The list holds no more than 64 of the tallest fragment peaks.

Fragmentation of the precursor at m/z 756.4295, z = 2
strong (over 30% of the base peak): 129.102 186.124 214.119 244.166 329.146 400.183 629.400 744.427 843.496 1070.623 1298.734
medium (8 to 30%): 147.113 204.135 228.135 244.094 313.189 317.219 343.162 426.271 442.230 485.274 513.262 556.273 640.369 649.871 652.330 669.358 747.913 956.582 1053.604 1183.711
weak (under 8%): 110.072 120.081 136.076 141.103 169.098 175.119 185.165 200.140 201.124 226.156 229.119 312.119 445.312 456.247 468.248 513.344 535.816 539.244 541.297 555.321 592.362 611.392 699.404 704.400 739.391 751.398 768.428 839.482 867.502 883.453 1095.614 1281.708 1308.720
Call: NVDINIVDPSKIGK (high)
Modified residues: none | Elemental formula: C66H114N18O22 | Calculated mass: 1510.8355 Da | Precursor error: +5.9 ppm | Share of listed intensity explained: 80% | Bond coverage: 12 of 13 | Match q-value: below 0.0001 | Protein: Uncharacterized protein (MMP0292, Q6M0H8) | Taxon: Methanococcus maripaludis | Observed mass: 1510.844 Da | Order not fixed by the main ion series: P9-S10
Annotated peaks:
- 129.102: y1-H2O
- 147.113: y1
- 186.124: a2
- 200.140: int IN-CO
- 201.124: int DI-CO
- 204.135: y2
- 214.119: b2
- 228.135: int IN
- 229.119: int DI
- 312.119: b3-NH3
- 313.189: int PSK
- 317.219: y3
- 329.146: b3
- 343.162: int DIN
- 426.271: int PSKI
- 442.230: b4
- 445.312: y4
- 456.247: int DINI
- 535.816: y10^2
- 539.244: b5-NH3
- 556.273: b5
- 592.362: y11^2
- 611.392: y6-H2O
- 629.400: y6
- 649.871: y12^2
- 652.330: b6-NH3
- 669.358: b6
- 699.404: y13^2
- 744.427: y7
- 747.913: precursor-NH3^2
- 751.398: b7-NH3
- 768.428: b7
- 843.496: y8
- 883.453: b8
- 956.582: y9
- 1053.604: y10-NH3
- 1070.623: y10
- 1183.711: y11
- 1281.708: y12-NH3
- 1298.734: y12
- 1308.720: b12

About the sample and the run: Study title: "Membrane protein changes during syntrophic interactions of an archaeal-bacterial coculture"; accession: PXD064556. The study's record names Nitratidesulfovibrio vulgaris str. Hildenborough and Methanococcus maripaludis S2. Sample conditions: treatment: monoculture; material: whole cells; medium: CCMA medium, anaerobic, 37 °C; time: stationary phase. Peptides were generated by digestion with trypsin. The instrument was Orbitrap Exploris 480, and the fragmentation method was HCD.